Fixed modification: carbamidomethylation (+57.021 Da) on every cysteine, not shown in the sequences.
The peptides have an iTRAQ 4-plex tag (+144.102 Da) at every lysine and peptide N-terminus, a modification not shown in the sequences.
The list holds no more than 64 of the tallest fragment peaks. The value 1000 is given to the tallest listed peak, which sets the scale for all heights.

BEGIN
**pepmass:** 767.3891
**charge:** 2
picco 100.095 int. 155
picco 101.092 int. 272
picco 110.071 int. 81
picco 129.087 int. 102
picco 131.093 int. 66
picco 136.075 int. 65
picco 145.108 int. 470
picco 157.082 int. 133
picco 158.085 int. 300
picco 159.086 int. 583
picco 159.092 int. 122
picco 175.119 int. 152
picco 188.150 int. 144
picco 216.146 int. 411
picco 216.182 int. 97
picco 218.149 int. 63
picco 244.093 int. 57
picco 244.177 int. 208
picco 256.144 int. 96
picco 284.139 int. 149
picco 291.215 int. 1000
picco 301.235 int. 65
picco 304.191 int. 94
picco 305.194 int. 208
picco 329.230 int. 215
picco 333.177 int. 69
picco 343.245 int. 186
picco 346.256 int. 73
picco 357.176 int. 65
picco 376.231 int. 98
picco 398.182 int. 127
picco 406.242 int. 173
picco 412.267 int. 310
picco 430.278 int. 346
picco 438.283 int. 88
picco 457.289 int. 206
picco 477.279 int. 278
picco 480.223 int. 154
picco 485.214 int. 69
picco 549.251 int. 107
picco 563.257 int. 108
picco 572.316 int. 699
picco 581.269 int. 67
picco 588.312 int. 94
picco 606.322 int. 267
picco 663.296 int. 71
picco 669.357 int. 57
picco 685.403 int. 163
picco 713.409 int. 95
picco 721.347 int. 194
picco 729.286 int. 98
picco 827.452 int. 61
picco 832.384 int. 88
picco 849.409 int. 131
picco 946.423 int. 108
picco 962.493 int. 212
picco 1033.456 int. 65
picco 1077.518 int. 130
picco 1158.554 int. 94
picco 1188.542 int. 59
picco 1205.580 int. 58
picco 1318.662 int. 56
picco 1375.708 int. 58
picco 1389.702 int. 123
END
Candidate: AIQDDCQVITAR - 90%
Mods: only the fixed ones
Chemical formula: C60[13C]3H108N19[15N]O22S
Bonds covered: 5 of 11
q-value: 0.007
From protein: Vacuolar protein sorting-associated protein 51 homolog (Vps51, Q3UVL4)
Species: Mus musculus
Order taken from the database: D5-A11
Labelled peaks:
- y1, 175.12
- b1, 216.15
- b2, 329.23
- b3, 457.29
- b4, 572.32
- y10-NH3, 1188.54
- a1, 188.15
- a2, 301.24
- int IQD, 357.18
- whole tag, 145.11

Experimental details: The sample material stems from Mus musculus. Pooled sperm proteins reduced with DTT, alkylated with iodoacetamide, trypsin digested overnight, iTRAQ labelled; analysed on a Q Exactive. Sample conditions: material: sperm; itraq mix: Cmtm4 knockout and wild type. Digestion: trypsin. Spectra were acquired on Q Exactive.